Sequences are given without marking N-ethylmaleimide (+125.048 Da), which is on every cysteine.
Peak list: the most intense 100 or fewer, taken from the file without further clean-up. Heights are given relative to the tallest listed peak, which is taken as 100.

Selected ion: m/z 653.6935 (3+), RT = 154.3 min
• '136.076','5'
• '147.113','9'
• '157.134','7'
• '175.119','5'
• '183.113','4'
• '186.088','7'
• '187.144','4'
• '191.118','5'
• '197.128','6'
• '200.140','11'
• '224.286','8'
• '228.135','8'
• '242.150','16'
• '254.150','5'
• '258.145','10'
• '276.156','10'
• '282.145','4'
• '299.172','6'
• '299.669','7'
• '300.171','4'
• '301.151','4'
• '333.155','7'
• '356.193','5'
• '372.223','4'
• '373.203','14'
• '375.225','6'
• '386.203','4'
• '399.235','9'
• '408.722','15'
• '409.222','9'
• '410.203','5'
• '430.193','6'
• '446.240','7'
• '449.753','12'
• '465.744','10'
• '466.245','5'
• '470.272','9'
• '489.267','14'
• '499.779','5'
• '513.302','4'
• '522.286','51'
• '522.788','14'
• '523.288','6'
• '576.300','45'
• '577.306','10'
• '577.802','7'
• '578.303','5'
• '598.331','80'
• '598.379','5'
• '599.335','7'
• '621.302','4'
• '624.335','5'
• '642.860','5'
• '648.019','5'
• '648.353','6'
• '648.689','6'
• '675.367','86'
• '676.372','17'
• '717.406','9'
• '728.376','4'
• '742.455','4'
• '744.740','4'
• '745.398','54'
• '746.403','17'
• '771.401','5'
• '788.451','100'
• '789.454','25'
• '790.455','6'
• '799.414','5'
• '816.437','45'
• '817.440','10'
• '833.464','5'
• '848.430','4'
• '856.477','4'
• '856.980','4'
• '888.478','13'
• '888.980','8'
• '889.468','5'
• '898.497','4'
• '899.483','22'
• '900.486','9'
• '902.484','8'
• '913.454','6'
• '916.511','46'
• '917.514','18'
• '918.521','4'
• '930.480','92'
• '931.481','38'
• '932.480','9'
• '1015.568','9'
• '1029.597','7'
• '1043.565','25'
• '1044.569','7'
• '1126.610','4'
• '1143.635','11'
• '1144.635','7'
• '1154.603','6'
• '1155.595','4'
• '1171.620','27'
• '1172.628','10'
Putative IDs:
1. RLEAQFANLQIVSNVEK - confident
Modifications: none; Elemental formula: C86H143N25O27; Precursor error: +0.1 ppm; Share of listed intensity explained: 89%; Bonds covered: 14 of 16; Neutral mass: 1958.059 Da; Residues the ladder does not order: R1-E3
Assigned peaks:
mz,ion
147.11,y1
186.09,internal-AN
191.12,b3-H2O++
200.14,internal-NL-CO
228.14,internal-NL
242.15,internal-LQ
258.15,y2-H2O
276.16,y2
299.17,internal-ANL
299.67,b5++
300.17,b5++ iso1
301.15,internal-VSN
333.16,internal-FAN
356.19,internal-NLQ
373.20,b6++
375.23,y3
399.24,b3
408.72,b7++
409.22,b7++ iso1
430.19,internal-SNVE
446.24,internal-FANL
449.75,y8-H2O++
465.74,b8++
466.25,b8++ iso1
470.27,b4
489.27,y4
522.29,b9++
522.79,b9++ iso1
523.29,b9++ iso2
576.30,y5
577.31,y5 iso1
598.33,b5
599.34,b5 iso1
642.86,b11++
648.02,p-NH3+++
648.35,p-NH3+++ iso1
648.69,p-NH3+++ iso2
675.37,y6
676.37,y6 iso1
717.41,a6
728.38,b6-NH3
745.40,b6
746.40,b6 iso1
788.45,y7
789.45,y7 iso1
790.46,y7 iso2
799.41,b7-NH3
816.44,b7
817.44,b7 iso1
833.46,b15-H2O++
898.50,y8-H2O
899.48,y8-NH3
900.49,y8-NH3 iso1
902.48,a8
913.45,b8-NH3
916.51,y8
917.51,y8 iso1
918.52,y8 iso2
930.48,b8
931.48,b8 iso1
932.48,b8 iso2
1015.57,a9
1029.60,y9
1043.57,b9
1044.57,b9 iso1
1126.61,y10-NH3
1143.64,y10
1144.64,y10 iso1
1154.60,b10-NH3
1171.62,b10
1172.63,b10 iso1

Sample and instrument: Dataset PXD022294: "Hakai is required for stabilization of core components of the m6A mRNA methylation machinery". In terms of species, the sample is from Drosophila melanogaster. Sample details: strain: S2R+; material: cells; genotype: control knockdown (lacZ dsRNA). Enzyme: trypsin. Peptides were fragmented with HCD and the spectra were recorded on Q Exactive Plus.